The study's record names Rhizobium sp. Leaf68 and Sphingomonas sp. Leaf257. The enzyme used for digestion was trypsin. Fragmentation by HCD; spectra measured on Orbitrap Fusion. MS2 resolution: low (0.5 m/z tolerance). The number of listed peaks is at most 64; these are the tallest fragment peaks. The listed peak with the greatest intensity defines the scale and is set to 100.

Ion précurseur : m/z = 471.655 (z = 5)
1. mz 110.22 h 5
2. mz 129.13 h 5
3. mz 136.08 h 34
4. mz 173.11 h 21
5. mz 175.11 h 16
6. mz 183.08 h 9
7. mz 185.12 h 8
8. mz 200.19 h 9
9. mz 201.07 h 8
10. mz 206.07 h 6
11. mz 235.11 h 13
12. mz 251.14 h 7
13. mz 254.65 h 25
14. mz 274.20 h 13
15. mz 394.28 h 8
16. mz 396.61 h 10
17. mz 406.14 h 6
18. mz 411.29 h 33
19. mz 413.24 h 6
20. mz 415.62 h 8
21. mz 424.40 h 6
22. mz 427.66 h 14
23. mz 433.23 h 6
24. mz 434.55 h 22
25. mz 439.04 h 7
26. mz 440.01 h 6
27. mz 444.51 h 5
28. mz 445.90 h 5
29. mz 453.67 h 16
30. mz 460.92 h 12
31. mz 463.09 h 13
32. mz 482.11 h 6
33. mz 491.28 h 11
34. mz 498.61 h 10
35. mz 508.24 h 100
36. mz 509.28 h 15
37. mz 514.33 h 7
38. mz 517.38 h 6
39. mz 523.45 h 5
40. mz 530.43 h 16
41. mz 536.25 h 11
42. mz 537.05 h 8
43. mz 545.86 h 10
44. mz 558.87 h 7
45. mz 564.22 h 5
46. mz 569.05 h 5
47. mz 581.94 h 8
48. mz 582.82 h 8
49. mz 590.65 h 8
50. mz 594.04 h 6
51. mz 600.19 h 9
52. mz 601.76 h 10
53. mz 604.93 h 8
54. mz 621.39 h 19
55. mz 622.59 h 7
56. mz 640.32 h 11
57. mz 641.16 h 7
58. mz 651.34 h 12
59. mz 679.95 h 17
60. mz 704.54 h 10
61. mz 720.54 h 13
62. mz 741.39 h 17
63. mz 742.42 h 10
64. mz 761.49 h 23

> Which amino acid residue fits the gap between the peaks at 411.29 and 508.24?
The separation is 96.95, consistent with proline (P) at residue mass 97.05.

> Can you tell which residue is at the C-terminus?
Residue: arginine (R).

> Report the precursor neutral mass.
2353.239 Da, obtained as 5 × (m/z − 1.00728).

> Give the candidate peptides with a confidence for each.
YGHDELRVTHAQNIVLPHVR
Assignment confidence: firm, 99%

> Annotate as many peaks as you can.
110.22 [H immonium], 136.08 [Y immonium], 175.11 [y1], 254.65 [y4++], 274.20 [y2], 394.28 [y3-NH3], 411.29 [y3], 491.28 [y4-NH3], 508.24 [y4], 509.28 [y4 isotope], 536.25 [b9++], 604.93 [b10++], 621.39 [y5], 622.59 [y5 isotope], 640.32 [b11++], 704.54 [b12++], 720.54 [y6], 761.49 [b13++]

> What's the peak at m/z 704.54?
Ion: b12++. m/z: 704.54. Corresponds to the first 12 residues (YGHDELRVTHAQ), charge 2+.